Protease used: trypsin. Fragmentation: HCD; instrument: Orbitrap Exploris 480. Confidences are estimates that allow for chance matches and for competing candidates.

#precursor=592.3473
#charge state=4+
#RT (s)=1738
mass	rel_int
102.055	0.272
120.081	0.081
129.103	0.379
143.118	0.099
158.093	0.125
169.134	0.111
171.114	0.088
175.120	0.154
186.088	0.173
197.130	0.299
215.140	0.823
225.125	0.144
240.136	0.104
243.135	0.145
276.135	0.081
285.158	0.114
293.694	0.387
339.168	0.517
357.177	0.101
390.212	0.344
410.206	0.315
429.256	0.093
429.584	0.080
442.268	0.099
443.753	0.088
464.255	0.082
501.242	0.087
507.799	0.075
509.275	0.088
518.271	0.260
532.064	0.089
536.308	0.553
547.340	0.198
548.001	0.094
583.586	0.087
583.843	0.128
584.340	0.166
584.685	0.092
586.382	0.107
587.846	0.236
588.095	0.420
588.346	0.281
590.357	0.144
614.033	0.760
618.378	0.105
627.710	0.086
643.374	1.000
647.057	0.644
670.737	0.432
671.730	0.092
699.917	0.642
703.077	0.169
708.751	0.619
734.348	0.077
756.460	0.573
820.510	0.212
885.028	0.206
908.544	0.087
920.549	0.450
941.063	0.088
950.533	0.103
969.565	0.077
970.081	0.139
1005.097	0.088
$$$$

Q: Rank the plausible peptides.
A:
1. ELNAVAEKLITLGKQGDLAARR, secure, 99%

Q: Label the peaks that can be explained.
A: 102.055 (a1); 143.118 (internal-AV-CO); 158.093 (y1-NH3); 171.114 (internal-AV); 175.120 (y1); 186.088 (internal-NA); 215.140 (a2); 225.125 (b2-H2O); 243.135 (b2); 285.158 (internal-NAV); 293.694 (y5(2+)); 339.168 (b3-H2O); 357.177 (b3); 410.206 (b4-H2O); 429.256 (y12(3+)); 442.268 (internal-AEKL); 443.753 (y8(2+)); 507.799 (y9(2+)); 509.275 (b5-H2O); 536.308 (y10(2+)); 547.340 (y15(3+)); 583.843 (y11-H2O(2+)); 584.340 (y11-NH3(2+)); 586.382 (y5); 587.846 (precursor-H2O(4+)); 588.095 (precursor-NH3(4+)); 588.346 (precursor-NH3(4+) iso1); 590.357 (y16(3+)); 614.033 (y17(3+)); 643.374 (y12(2+)); 647.057 (y18(3+)); 670.737 (y19(3+)); 699.917 (y13(2+)); 708.751 (y20(3+)); 756.460 (y14(2+)); 820.510 (y15(2+)); 885.028 (y16(2+)); 920.549 (y17(2+)); 950.533 (b9-H2O); 970.081 (y18(2+))